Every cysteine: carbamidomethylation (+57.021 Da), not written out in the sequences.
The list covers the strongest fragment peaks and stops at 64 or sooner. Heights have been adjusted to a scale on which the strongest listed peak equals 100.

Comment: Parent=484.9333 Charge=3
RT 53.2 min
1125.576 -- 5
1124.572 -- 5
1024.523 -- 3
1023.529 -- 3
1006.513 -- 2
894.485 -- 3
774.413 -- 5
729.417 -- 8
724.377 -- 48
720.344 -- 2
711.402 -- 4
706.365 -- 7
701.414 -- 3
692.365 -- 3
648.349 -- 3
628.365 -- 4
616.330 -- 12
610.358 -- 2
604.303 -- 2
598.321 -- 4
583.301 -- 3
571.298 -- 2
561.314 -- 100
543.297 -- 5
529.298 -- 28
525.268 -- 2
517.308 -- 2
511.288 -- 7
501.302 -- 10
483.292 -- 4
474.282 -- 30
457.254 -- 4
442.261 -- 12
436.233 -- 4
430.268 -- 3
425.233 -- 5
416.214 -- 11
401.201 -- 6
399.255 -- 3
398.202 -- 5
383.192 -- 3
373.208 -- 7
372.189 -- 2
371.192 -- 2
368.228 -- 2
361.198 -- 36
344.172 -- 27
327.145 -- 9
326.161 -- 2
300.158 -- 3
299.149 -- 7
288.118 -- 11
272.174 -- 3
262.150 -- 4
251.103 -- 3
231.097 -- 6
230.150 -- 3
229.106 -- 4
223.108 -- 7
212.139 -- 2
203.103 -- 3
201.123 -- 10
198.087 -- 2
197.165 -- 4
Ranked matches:
1. TVKTEGLYSLWR | 0.99
Formula: C67H105N17O19; Backbone bonds with an ion: 9 of 11; Precursor neutral mass: 1451.778 Da; Stretches of unproven order: T1-V2, W11-R12
Identified fragments:
201.123: b(2)
203.103: internal TE-CO
212.139: internal KT-H2O
223.108: internal YS-CO
230.150: internal KT
231.097: internal TE
251.103: internal YS
288.118: internal TEG
300.158: b(6)-NH3++
344.172: y(2)-NH3
361.198: y(2)
401.201: internal TEGL
416.214: internal KTEG
430.268: b(4)
457.254: y(3)-NH3
474.282: y(3)
561.314: y(4)
598.321: b(6)-H2O
616.330: b(6)
701.414: a(7)
706.365: y(5)-H2O
711.402: b(7)-H2O
724.377: y(5)
729.417: b(7)
894.485: y(7)
1023.529: y(8)
1024.523: y(8) M+1
1124.572: y(9)
1125.576: y(9) M+1

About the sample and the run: The sample was sourced from Leishmania mexicana MHOM/GT/2001/U1103. Conditions of this sample: strain: MHOM/GT/2001/U1103 Cas9 T7; material: flagellar skeletons (axonemes) of promastigotes; genotype: parental (Cas9 T7); extract: detergent- and salt-insoluble flagellar skeleton fraction. The protease used was trypsin. The instrument in this experiment was Q Exactive; ions were fragmented by HCD.